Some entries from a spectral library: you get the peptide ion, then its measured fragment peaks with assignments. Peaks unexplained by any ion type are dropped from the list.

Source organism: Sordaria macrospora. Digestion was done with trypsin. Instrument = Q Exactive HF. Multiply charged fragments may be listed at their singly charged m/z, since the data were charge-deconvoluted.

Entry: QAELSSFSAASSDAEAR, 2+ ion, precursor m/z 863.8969
-----
172.109, 0.119 = a2
175.119, 0.177 = y1
182.093, 0.169 = b2-18
183.077, 0.164 = b2-17
200.103, 0.328 = b2
246.157, 0.262 = y2
311.136, 0.209 = b3-18
312.119, 0.273 = b3-17
329.146, 0.605 = b3
424.221, 0.133 = b4-18
425.204, 0.262 = b4-17
442.232, 0.073 = b4
446.237, 0.386 = y4
512.235, 0.156 = b5-17
648.296, 0.169 = y6
735.327, 0.420 = y7
806.365, 0.525 = y8
877.402, 0.468 = y9
964.435, 0.961 = y10
1111.503, 0.566 = y11
1198.535, 0.760 = y12
1285.567, 1.000 = y13
1398.650, 0.397 = y14
1527.701, 0.162 = y15
-----
Match probability: 99%

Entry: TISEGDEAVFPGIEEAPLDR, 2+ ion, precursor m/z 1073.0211
-----
175.119, 0.079 = y1
187.145, 0.086 = a2
215.139, 0.052 = b2
217.082, 0.039 = internal SE
373.135, 0.024 = internal GDEA
389.131, 0.067 = internal SEGD
500.284, 0.136 = y4
571.322, 0.117 = y5
585.254, 0.025 = b6-18
700.366, 0.051 = y6
714.295, 0.042 = b7-18
785.333, 0.086 = b8-18
803.345, 0.042 = b8
829.407, 0.105 = y7
884.401, 0.068 = b9-18
902.410, 0.032 = b9
999.513, 0.091 = y9
1031.469, 0.026 = b10-18
1079.539, 0.025 = y10-17
1096.565, 1.000 = y10
1225.623, 0.051 = y11-18
1243.633, 0.682 = y11
1342.702, 0.239 = y12
1413.738, 0.146 = y13
1542.781, 0.060 = y14
1657.802, 0.029 = y15
1714.835, 0.046 = y16
-----
Match probability: 99%

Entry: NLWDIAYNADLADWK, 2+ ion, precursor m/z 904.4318
-----
147.113, 0.113 = y1
159.092, 0.720 = immonium W
200.140, 1.000 = a2
228.135, 0.588 = b2
300.154, 0.121 = internal DIA
302.114, 0.352 = internal WD
333.193, 0.500 = y2
414.213, 0.373 = b3
415.198, 0.257 = internal LWD
448.220, 0.248 = y3
512.215, 0.106 = b4-17
519.258, 0.253 = y4
529.241, 0.384 = b4
632.346, 0.293 = y5
747.370, 0.177 = y6
818.406, 0.192 = y7
932.451, 0.354 = y8
1095.512, 0.520 = y9
1166.548, 0.710 = y10
1279.631, 0.238 = y11
1394.660, 0.342 = y12
1580.745, 0.159 = y13
-----
Match probability: 99%

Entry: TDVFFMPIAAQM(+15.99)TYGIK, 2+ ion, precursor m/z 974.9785
-----
217.081, 0.219 = b2
316.151, 0.534 = b3
362.173, 0.102 = internal DVF
394.214, 0.116 = internal VFF
435.225, 0.136 = a4
463.219, 0.273 = b4
582.292, 0.147 = a5
592.278, 0.114 = b5-18
610.288, 0.167 = b5
728.365, 0.093 = y6
839.406, 0.116 = y7-17
927.463, 0.124 = y8
934.505, 0.134 = y9-64
998.498, 0.235 = y9
1144.639, 0.886 = y11-64
1208.637, 1.000 = y11
1275.677, 0.224 = y12-64
1339.677, 0.285 = y12
1486.746, 0.107 = y13
-----
Match probability: 99%